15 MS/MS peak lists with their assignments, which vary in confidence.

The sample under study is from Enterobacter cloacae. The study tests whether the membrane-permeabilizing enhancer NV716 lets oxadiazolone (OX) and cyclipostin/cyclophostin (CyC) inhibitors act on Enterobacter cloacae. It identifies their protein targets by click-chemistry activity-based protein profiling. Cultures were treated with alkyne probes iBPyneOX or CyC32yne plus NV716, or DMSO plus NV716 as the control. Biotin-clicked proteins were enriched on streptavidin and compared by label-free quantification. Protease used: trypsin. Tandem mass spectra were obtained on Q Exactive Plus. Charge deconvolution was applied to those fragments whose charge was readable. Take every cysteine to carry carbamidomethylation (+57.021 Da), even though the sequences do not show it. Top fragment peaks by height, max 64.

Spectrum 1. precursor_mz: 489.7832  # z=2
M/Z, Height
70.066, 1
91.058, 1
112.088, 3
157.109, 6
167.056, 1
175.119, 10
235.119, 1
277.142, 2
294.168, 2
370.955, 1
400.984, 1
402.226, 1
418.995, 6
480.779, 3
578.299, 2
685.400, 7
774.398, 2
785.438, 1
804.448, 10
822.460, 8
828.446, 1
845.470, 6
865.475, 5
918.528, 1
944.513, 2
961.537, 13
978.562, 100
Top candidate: RHPLKGDR
Certainty: 0.90
Error: -0.1 ppm; Matched intensity: 77%; Neutral mass: 977.552 Da
Peak labels: 70.07 (immonium P) | 112.09 (immonium R-NH3) | 157.11 (y1-H2O) | 175.12 (y1) | 277.14 (b2-NH3) | 294.17 (b2) | 480.78 (precursor-H2O(2+)) | 685.40 (y6) | 804.45 (b7) | 822.46 (y7) | 978.56 (precursor)

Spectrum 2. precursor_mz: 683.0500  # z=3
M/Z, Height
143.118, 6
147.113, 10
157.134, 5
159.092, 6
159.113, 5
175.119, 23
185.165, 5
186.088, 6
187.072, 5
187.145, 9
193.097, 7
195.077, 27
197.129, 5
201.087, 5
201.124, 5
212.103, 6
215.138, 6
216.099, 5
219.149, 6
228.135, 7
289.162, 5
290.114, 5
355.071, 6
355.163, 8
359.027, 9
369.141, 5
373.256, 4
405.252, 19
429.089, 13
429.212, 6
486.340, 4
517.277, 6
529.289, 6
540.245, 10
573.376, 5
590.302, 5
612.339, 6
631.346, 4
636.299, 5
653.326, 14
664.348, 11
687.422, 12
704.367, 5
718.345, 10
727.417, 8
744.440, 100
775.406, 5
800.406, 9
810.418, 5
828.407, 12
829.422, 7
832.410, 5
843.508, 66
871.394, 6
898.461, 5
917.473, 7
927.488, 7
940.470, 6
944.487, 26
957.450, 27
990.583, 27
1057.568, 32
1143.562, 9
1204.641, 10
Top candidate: KYLPEQGQLFVGNSLVVR
Certainty: 0.99
Error: +1.0 ppm; Matched intensity: 54%; Source protein: 2-succinyl-5-enolpyruvyl-6-hydroxy-3-cyclohexene-1-carboxylate synthase (menD, A0ABD0BND8); Residues: 378-395; Neutral mass: 2046.128 Da
Peak labels: 175.12 (y1) | 186.09 (internal QG) | 201.12 (internal SL) | 355.16 (internal PEQ) | 373.26 (y3) | 405.25 (b3) | 486.34 (y4) | 529.29 (b9(2+)) | 540.25 (internal PEQGQ) | 573.38 (y5) | 631.35 (b5) | 653.33 (internal PEQGQL) | 687.42 (y6) | 727.42 (y7-NH3) | 744.44 (y7) | 843.51 (y8) | 944.49 (b8) | 990.58 (y9) | 1057.57 (b9) | 1204.64 (b10)

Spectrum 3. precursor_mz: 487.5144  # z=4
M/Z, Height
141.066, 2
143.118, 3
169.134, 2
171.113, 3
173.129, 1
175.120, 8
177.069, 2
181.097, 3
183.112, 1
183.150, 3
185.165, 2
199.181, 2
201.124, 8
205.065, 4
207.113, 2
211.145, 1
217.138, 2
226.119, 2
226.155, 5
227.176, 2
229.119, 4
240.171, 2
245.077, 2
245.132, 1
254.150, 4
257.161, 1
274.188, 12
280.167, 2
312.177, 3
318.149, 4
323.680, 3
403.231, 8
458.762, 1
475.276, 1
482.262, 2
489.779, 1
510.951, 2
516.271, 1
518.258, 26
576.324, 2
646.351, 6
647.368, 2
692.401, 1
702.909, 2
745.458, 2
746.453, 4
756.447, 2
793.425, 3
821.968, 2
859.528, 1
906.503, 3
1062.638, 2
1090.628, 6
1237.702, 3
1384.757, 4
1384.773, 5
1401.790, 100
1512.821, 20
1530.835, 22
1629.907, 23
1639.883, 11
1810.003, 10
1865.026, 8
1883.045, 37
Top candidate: M[Oxidation]GLVEPLRELFKDEVR
Certainty: 0.99
Error: -0.5 ppm; Matched intensity: 70%; Neutral mass: 1946.028 Da
Peak labels: 141.07 (b2-CH4SO) | 143.12 (internal GL-CO) | 171.11 (internal GL) | 175.12 (y1) | 177.07 (a2) | 183.15 (internal PL-CO) | 201.12 (internal VE-CO) | 205.07 (b2) | 211.15 (internal PL) | 229.12 (internal VE) | 245.08 (internal DE) | 254.15 (b3-CH4SO) | 257.16 (y2-NH3) | 274.19 (y2) | 318.15 (b3) | 323.68 (y5(2+)) | 403.23 (y3) | 482.26 (b5-CH4SO) | 510.95 (y12(3+)) | 518.26 (y4) | 646.35 (y5) | 692.40 (b7-CH4SO) | 756.45 (internal PLRELF) | 793.43 (y6) | 906.50 (y7) | 1090.63 (b10-CH4SO) | 1237.70 (b11-CH4SO) | 1384.76 (y11-NH3) | 1401.79 (y11) | 1512.82 (y12-H2O) | 1530.84 (y12) | 1629.91 (y13)

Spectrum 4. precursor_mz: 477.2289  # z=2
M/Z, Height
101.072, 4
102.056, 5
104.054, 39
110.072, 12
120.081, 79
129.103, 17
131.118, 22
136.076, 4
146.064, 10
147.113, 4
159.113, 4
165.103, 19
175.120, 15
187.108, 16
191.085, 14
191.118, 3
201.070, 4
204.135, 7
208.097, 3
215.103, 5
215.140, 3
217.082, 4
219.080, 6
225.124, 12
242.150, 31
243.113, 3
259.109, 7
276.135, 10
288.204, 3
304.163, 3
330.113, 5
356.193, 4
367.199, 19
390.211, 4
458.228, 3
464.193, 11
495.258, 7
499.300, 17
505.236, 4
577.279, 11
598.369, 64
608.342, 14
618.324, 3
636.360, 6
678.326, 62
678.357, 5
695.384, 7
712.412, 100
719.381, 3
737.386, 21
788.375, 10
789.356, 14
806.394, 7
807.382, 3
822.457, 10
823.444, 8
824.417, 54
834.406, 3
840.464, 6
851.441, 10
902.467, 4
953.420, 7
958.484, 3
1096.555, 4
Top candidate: FQTLCER
Certainty: 0.99
Error: -0.4 ppm; Matched intensity: 26%; Neutral mass: 952.443 Da
Peak labels: 101.07 (immonium Q) | 102.06 (immonium E) | 120.08 (immonium F) | 175.12 (y1) | 259.11 (b2-NH3) | 276.14 (b2) | 304.16 (y2) | 464.19 (y3) | 577.28 (y4) | 678.33 (y5) | 788.38 (y6-H2O) | 789.36 (y6-NH3)

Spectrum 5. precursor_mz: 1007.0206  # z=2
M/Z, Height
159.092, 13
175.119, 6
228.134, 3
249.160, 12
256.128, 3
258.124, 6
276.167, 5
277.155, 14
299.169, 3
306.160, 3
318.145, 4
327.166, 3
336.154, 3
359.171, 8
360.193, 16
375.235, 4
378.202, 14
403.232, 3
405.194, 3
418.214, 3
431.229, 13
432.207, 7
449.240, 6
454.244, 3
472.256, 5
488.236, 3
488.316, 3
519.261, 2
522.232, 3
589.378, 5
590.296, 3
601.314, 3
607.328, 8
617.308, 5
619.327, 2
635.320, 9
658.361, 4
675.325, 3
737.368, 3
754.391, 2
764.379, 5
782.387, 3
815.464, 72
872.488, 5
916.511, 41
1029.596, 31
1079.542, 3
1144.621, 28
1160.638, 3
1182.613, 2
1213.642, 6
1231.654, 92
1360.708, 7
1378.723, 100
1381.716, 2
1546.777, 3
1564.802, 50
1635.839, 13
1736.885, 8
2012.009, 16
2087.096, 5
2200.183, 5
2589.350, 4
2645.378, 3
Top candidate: LYTAWFSDLTPETLVTR
Certainty: 0.99
Error: +0.6 ppm; Matched intensity: 84%; Source protein: Glutathione synthetase (gshB, A0A4Q2EBB3); Residues: 126-142; Neutral mass: 2012.027 Da
Peak labels: 159.09 (immonium W) | 175.12 (y1) | 249.16 (a2) | 258.12 (internal AW) | 276.17 (y2) | 277.16 (b2) | 318.15 (internal YTA-H2O) | 336.15 (internal YTA) | 359.17 (internal TAW) | 360.19 (b3-H2O) | 375.24 (y3) | 378.20 (b3) | 405.19 (internal AWF) | 431.23 (b4-H2O) | 449.24 (b4) | 488.32 (y4) | 522.23 (internal YTAW) | 607.33 (y11-H2O(2+)) | 617.31 (b5-H2O) | 635.32 (b5) | 754.39 (a6) | 764.38 (b6-H2O) | 782.39 (b6) | 815.46 (y7) | 916.51 (y8) | 1029.60 (y9) | 1144.62 (y10) | 1213.64 (y11-H2O) | 1231.65 (y11) | 1360.71 (y12-H2O) | 1378.72 (y12) | 1564.80 (y13) | 1635.84 (y14) | 1736.89 (y15)

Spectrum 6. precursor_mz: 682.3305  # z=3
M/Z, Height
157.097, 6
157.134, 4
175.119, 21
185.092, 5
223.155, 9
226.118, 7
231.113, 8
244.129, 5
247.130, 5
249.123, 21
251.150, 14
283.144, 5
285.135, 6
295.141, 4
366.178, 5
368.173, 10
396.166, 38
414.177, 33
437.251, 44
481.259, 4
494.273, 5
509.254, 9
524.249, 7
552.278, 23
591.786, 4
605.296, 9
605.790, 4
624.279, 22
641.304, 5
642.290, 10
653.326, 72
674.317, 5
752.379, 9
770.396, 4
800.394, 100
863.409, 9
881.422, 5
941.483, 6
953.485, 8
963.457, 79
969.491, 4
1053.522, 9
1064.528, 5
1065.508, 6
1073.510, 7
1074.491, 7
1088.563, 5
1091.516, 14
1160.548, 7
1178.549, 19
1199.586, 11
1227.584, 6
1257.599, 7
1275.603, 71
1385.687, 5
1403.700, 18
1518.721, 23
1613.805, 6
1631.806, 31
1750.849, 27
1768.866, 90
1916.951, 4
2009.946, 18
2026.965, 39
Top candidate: EFHLDKPSQYFTDYVR
Certainty: 0.99
Error: +0.3 ppm; Matched intensity: 81%; Neutral mass: 2043.970 Da
Peak labels: 157.10 (internal PS-CO) | 175.12 (y1) | 185.09 (internal PS) | 223.16 (internal HL-CO) | 244.13 (internal DK) | 249.12 (a2) | 251.15 (internal HL) | 285.14 (internal FH) | 366.18 (internal HLD) | 396.17 (b3-H2O) | 414.18 (b3) | 437.25 (y3) | 494.27 (internal HLDK) | 509.25 (b4-H2O) | 552.28 (y4) | 624.28 (b5-H2O) | 642.29 (b5) | 653.33 (y5) | 752.38 (b6-H2O) | 800.39 (y6) | 963.46 (y7) | 1065.51 (b9-NH3) | 1073.51 (y8-H2O) | 1074.49 (y8-NH3) | 1091.52 (y8) | 1160.55 (y9-H2O) | 1178.55 (y9) | 1227.58 (b10-H2O) | 1257.60 (y10-H2O) | 1275.60 (y10) | 1385.69 (y11-H2O) | 1403.70 (y11) | 1518.72 (y12) | 1613.81 (y13-H2O) | 1631.81 (y13) | 1750.85 (y14-H2O) | 1768.87 (y14)

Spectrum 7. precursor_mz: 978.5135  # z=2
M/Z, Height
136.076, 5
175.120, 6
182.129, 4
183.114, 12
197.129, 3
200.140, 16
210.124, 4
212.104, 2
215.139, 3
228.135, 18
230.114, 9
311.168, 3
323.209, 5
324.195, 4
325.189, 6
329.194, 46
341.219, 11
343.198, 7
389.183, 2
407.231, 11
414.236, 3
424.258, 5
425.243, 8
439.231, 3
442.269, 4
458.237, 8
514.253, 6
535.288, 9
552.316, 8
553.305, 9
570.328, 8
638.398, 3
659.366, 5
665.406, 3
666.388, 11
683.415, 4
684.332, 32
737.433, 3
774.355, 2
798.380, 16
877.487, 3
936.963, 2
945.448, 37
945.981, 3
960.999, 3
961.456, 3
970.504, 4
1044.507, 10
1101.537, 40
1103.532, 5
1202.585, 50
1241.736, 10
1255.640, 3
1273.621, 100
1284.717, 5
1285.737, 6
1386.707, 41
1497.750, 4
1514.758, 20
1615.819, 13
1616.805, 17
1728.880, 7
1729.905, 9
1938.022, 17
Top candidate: QVLTQIATGVFNPEEPGR
Certainty: 0.99
Error: +0.6 ppm; Matched intensity: 79%; Neutral mass: 1955.012 Da
Peak labels: 175.12 (y1) | 197.13 (internal LT-H2O) | 200.14 (a2) | 210.12 (b2-H2O) | 212.10 (internal NP) | 215.14 (internal LT) | 228.14 (b2) | 230.11 (internal TQ) | 323.21 (b3-H2O) | 324.20 (b3-NH3) | 325.19 (internal LTQ-H2O) | 329.19 (y3) | 341.22 (b3) | 343.20 (internal LTQ) | 414.24 (internal TQIA) | 424.26 (b4-H2O) | 425.24 (b4-NH3) | 442.27 (b4) | 458.24 (y4) | 514.25 (y9-NH3(2+)) | 552.32 (b5-H2O) | 553.31 (b5-NH3) | 570.33 (b5) | 665.41 (b6-H2O) | 666.39 (b6-NH3) | 683.42 (b6) | 684.33 (y6) | 798.38 (y7) | 945.45 (y8) | 1044.51 (y9) | 1101.54 (y10) | 1202.59 (y11) | 1273.62 (y12) | 1386.71 (y13) | 1497.75 (y14-NH3) | 1514.76 (y14) | 1615.82 (y15)

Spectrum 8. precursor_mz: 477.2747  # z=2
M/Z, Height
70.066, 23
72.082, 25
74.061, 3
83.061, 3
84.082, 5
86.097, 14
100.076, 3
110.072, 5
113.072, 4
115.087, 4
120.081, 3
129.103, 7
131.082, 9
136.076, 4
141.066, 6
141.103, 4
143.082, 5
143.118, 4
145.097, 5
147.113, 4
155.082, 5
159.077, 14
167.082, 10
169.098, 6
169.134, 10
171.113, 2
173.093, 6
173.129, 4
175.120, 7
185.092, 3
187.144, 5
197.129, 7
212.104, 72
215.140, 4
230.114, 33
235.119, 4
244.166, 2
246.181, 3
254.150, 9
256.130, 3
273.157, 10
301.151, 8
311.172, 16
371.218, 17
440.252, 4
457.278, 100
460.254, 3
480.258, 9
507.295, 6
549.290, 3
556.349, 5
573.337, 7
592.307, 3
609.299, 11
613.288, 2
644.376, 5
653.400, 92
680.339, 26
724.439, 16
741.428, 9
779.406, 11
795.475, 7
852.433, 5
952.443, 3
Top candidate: ASAAPVPNVK
Certainty: 0.99
Error: +0.7 ppm; Matched intensity: 69%; Neutral mass: 952.535 Da
Peak labels: 70.07 (immonium P) | 72.08 (immonium V) | 84.08 (immonium K-NH3) | 115.09 (internal AA-CO) | 129.10 (y1-H2O) | 131.08 (a2) | 141.07 (b2-H2O) | 141.10 (internal AP-CO) | 143.08 (internal AA) | 147.11 (y1) | 159.08 (b2) | 169.10 (internal AP) | 169.13 (internal PV-CO) | 197.13 (internal PV) | 212.10 (b3-H2O) | 230.11 (b3) | 246.18 (y2) | 273.16 (a4) | 301.15 (b4) | 311.17 (internal VPN) | 440.25 (y4-NH3) | 457.28 (y4) | 507.30 (internal PVPNV) | 556.35 (y5) | 653.40 (y6) | 724.44 (y7) | 795.48 (y8)

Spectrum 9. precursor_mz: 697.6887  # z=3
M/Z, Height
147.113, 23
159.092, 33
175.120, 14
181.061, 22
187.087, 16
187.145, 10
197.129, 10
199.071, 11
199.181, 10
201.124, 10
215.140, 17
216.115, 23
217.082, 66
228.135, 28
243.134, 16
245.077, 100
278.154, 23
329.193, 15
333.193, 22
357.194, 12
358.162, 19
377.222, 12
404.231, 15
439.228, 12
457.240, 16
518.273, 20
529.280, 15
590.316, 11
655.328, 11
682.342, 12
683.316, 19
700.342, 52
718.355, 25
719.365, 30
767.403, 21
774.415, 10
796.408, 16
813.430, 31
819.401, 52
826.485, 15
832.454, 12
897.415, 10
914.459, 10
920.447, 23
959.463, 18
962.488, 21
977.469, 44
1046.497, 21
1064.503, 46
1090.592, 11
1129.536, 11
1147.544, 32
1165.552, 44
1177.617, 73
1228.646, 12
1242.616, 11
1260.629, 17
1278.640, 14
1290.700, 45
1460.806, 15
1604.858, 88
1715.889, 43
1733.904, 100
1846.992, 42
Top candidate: DEIEGSGILSKDDIIEVMK
Certainty: 0.99
Error: -0.5 ppm; Matched intensity: 44%; Neutral mass: 2090.044 Da
Peak labels: 147.11 (y1) | 201.12 (internal LS) | 215.14 (internal EI-CO) | 217.08 (a2) | 243.13 (internal EI) | 245.08 (b2) | 278.15 (y2) | 358.16 (b3) | 377.22 (y3) | 774.42 (y14(2+)) | 962.49 (y8) | 1090.59 (y9) | 1177.62 (y10) | 1290.70 (y11) | 1460.81 (y13) | 1604.86 (y15) | 1715.89 (y16-H2O) | 1733.90 (y16) | 1846.99 (y17)

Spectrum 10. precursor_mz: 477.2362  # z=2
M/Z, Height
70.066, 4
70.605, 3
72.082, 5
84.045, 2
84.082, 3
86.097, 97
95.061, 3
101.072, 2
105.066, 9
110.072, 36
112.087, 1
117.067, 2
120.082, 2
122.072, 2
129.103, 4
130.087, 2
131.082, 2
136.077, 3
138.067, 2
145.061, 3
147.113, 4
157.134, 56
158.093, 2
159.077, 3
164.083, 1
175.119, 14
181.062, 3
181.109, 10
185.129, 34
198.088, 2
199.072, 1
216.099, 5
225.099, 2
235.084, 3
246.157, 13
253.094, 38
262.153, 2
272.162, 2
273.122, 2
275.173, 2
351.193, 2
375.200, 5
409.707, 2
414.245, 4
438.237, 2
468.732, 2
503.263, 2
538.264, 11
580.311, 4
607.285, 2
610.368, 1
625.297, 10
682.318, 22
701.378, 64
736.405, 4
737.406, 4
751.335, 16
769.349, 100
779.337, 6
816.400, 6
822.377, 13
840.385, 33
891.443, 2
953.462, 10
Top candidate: LASGSYEAR
Certainty: 0.99
Error: -3.7 ppm; Matched intensity: 63%; Neutral mass: 952.458 Da
Peak labels: 84.05 (immonium E-H2O) | 86.10 (immonium L/I) | 112.09 (immonium R-NH3) | 117.07 (internal SG-CO) | 131.08 (internal AS-CO) | 136.08 (immonium Y) | 145.06 (internal SG) | 157.13 (a2) | 158.09 (y1-NH3) | 159.08 (internal AS) | 175.12 (y1) | 185.13 (b2) | 198.09 (internal ASG-H2O) | 216.10 (internal ASG) | 246.16 (y2) | 272.16 (b3) | 375.20 (y3) | 538.26 (y4) | 607.29 (y5-H2O) | 625.30 (y5) | 682.32 (y6) | 751.34 (y7-H2O) | 769.35 (y7) | 822.38 (y8-H2O) | 840.39 (y8)

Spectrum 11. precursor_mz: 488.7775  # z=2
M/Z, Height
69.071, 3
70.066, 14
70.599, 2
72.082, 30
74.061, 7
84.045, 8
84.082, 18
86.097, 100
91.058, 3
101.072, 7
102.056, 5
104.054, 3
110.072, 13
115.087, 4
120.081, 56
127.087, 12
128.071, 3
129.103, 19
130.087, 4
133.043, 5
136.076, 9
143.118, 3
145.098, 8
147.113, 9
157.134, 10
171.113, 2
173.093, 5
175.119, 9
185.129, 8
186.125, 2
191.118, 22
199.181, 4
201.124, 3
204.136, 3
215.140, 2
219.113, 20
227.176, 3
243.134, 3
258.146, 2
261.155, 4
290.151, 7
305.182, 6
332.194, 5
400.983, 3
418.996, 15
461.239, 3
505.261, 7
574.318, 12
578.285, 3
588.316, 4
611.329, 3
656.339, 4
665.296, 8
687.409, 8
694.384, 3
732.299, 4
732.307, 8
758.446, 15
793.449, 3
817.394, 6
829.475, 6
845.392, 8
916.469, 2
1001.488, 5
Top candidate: FAALLEANK
Certainty: 0.99
Error: +1.6 ppm; Matched intensity: 59%; Source protein: N-succinylglutamate 5-semialdehyde dehydrogenase (astD, A0ABD0BN04); Residues: 68-76; Neutral mass: 975.540 Da
Peak labels: 84.05 (immonium E-H2O) | 84.08 (immonium K-NH3) | 86.10 (immonium L/I) | 102.06 (immonium E) | 120.08 (immonium F) | 129.10 (y1-H2O) | 130.09 (y1-NH3) | 147.11 (y1) | 157.13 (internal AL-CO) | 185.13 (internal AL) | 191.12 (a2) | 199.18 (internal LL-CO) | 215.14 (internal LE-CO) | 219.11 (b2) | 227.18 (internal LL) | 243.13 (internal LE) | 261.16 (y2) | 290.15 (b3) | 332.19 (y3) | 461.24 (y4) | 574.32 (y5) | 687.41 (y6) | 758.45 (y7) | 829.48 (y8)

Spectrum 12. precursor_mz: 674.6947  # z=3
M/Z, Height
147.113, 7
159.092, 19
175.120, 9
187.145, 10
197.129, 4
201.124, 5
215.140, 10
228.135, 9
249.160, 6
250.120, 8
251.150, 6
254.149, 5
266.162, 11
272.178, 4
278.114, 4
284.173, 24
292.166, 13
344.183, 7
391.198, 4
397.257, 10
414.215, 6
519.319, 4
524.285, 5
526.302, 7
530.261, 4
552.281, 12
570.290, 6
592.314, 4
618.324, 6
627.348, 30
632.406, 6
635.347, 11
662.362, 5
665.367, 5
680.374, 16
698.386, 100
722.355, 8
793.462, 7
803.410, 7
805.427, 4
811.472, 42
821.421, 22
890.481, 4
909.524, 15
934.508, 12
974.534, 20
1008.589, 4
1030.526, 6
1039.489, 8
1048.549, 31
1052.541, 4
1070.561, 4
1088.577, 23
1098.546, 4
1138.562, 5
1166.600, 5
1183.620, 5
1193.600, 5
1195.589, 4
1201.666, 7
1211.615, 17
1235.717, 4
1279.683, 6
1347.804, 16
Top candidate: YKTLEWLNYIATELHK
Certainty: 0.99
Error: +0.0 ppm; Matched intensity: 75%; Neutral mass: 2021.062 Da
Peak labels: 147.11 (y1) | 159.09 (immonium W) | 187.15 (internal TL-CO) | 197.13 (internal TL-H2O) | 215.14 (internal TL) | 228.14 (internal LN) | 250.12 (internal NY-CO) | 251.15 (internal LH) | 266.16 (y2-H2O) | 278.11 (internal NY) | 284.17 (y2) | 292.17 (b2) | 344.18 (internal TLE) | 391.20 (internal LNY) | 397.26 (y3) | 414.22 (internal WLN) | 526.30 (y4) | 530.26 (internal TLEW) | 627.35 (y5) | 635.35 (b5) | 680.37 (y6-H2O) | 698.39 (y6) | 793.46 (y7-H2O) | 803.41 (b6-H2O) | 811.47 (y7) | 821.42 (b6) | 934.51 (b7) | 974.53 (y8) | 1048.55 (b8) | 1070.56 (y9-H2O) | 1088.58 (y9) | 1183.62 (a9) | 1193.60 (b9-H2O) | 1201.67 (y10) | 1211.62 (b9)

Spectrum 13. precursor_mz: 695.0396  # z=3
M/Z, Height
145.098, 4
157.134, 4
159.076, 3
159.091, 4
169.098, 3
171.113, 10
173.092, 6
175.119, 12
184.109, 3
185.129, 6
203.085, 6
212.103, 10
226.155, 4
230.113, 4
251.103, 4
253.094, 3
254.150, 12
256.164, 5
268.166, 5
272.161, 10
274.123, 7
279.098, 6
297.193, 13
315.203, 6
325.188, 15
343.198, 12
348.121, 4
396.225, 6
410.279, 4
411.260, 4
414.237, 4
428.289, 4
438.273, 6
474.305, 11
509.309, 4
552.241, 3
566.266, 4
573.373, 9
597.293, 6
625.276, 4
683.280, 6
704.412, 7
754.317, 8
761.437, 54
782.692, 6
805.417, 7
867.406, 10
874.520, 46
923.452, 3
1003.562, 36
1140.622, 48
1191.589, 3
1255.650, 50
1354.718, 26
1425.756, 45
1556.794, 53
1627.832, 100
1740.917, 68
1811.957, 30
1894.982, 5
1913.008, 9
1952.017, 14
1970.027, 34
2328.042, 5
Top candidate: LGTALAMAVDHEIGMVSLVR
Certainty: 0.99
Error: +0.2 ppm; Matched intensity: 86%; Neutral mass: 2082.097 Da
Peak labels: 145.10 (internal TA-CO) | 157.13 (internal AL-CO) | 159.08 (internal GT) | 171.11 (b2) | 173.09 (internal TA) | 175.12 (y1) | 185.13 (internal AL) | 203.09 (internal AM) | 212.10 (internal GTA-H2O) | 230.11 (internal GTA) | 253.09 (internal DH) | 254.15 (b3-H2O) | 272.16 (b3) | 274.12 (internal AMA) | 315.20 (a4) | 325.19 (b4-H2O) | 343.20 (b4) | 438.27 (b5-H2O) | 474.31 (y4) | 509.31 (b6-H2O) | 573.37 (y5) | 704.41 (y6) | 761.44 (y7) | 874.52 (y8) | 1003.56 (y9) | 1140.62 (y10) | 1191.59 (b12-H2O) | 1255.65 (y11) | 1354.72 (y12) | 1425.76 (y13) | 1556.79 (y14) | 1627.83 (y15) | 1740.92 (y16) | 1811.96 (y17) | 1894.98 (y18-H2O) | 1913.01 (y18) | 1952.02 (y19-H2O) | 1970.03 (y19)

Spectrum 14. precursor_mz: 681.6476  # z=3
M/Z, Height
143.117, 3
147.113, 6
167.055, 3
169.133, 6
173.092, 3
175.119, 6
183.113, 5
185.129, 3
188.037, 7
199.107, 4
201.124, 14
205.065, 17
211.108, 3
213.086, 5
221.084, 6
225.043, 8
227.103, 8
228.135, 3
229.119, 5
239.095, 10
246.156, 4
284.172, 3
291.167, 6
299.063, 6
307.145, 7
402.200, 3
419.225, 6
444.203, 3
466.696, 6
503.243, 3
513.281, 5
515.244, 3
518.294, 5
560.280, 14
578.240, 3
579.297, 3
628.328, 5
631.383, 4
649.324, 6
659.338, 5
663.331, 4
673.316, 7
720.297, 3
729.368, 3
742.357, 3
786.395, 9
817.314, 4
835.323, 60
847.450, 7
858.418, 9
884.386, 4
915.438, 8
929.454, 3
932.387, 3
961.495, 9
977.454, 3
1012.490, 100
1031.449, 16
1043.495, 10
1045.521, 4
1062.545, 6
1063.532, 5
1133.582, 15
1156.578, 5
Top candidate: KADTSGCDPVPEICTQHK
Certainty: 0.50
Also possible: KADTSGCDPVPELCTQHK, 0.50
The I/L forms fit the peaks equally well.
Neutral mass: 2041.921 Da
Peak labels for the first candidate: 147.11 (y1) | 183.11 (b2-NH3) | 199.11 (internal PE-CO) | 213.09 (internal DP) | 227.10 (internal PE) | 284.17 (y2) | 466.70 (b9(2+)) | 503.24 (b5) | 513.28 (y4) | 673.32 (y5) | 720.30 (b7) | 786.40 (y6) | 817.31 (b8-H2O) | 835.32 (b8) | 915.44 (y7) | 932.39 (b9) | 1012.49 (y8) | 1031.45 (b10)

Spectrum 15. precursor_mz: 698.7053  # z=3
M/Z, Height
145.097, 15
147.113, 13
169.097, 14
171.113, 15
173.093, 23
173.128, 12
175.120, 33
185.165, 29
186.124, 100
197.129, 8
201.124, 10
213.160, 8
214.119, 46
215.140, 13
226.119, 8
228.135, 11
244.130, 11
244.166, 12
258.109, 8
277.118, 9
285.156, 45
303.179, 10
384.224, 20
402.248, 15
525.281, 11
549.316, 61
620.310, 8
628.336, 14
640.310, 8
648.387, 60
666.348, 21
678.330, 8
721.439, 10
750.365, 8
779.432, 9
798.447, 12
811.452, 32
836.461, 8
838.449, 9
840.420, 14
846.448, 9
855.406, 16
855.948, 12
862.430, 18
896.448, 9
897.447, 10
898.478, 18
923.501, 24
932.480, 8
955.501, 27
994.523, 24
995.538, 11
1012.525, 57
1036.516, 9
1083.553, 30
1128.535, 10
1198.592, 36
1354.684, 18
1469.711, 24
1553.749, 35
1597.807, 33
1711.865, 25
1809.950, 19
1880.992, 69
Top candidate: NVAVIKDGVDAGGSYVFVQR
Certainty: 0.99
Error: +1.7 ppm; Matched intensity: 66%; Source protein: Dyp-type peroxidase (HWQ14_11595, A0A7H8UED5); Residues: 156-175; Neutral mass: 2093.094 Da
Peak labels: 171.11 (internal VA) | 175.12 (y1) | 185.17 (internal VI-CO) | 186.12 (a2) | 213.16 (internal VI) | 214.12 (b2) | 228.14 (internal VQ) | 244.13 (internal KD) | 285.16 (b3) | 303.18 (y2) | 384.22 (b4) | 402.25 (y3) | 549.32 (y4) | 648.39 (y5) | 779.43 (b8-H2O) | 811.45 (y6) | 855.95 (y16(2+)) | 898.48 (y7) | 932.48 (y18-NH3(2+)) | 955.50 (y8) | 994.52 (b10-NH3) | 1012.53 (y9) | 1083.55 (y10) | 1198.59 (y11) | 1354.68 (y13) | 1469.71 (y14) | 1597.81 (y15) | 1809.95 (y17) | 1880.99 (y18)